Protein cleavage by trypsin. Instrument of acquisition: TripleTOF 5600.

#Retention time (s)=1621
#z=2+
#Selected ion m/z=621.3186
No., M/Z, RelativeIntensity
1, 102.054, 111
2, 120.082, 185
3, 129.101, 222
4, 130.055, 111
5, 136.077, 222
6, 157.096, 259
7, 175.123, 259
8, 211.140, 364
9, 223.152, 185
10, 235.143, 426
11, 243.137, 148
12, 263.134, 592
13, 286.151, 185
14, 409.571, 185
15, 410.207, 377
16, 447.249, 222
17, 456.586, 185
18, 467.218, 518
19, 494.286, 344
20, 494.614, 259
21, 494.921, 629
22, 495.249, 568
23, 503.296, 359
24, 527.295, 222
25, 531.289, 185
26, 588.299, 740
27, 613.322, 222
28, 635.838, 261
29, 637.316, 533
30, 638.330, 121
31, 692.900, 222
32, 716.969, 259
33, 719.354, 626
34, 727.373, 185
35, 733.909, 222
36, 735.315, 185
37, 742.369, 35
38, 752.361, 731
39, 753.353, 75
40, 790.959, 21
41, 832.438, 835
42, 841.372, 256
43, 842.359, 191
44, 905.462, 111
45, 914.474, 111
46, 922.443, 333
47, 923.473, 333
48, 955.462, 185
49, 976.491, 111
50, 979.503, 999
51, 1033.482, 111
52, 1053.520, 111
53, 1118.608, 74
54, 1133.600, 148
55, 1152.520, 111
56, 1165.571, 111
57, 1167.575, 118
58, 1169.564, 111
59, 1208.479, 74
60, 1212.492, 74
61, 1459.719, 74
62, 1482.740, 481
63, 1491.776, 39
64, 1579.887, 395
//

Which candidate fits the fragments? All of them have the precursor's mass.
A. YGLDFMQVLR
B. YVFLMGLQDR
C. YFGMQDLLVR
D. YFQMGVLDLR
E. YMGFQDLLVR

Answer B: YVFLMGLQDR.

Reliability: very high
Annotated peaks: {"imm F": 120.08, "imm Y": 136.08, "a(2)": 235.14, "b(2)": 263.13, "b(3)": 410.21, "y(4)": 531.29, "y(5)": 588.30, "y(6)": 719.35, "y(7)": 832.44, "y(8)": 979.50}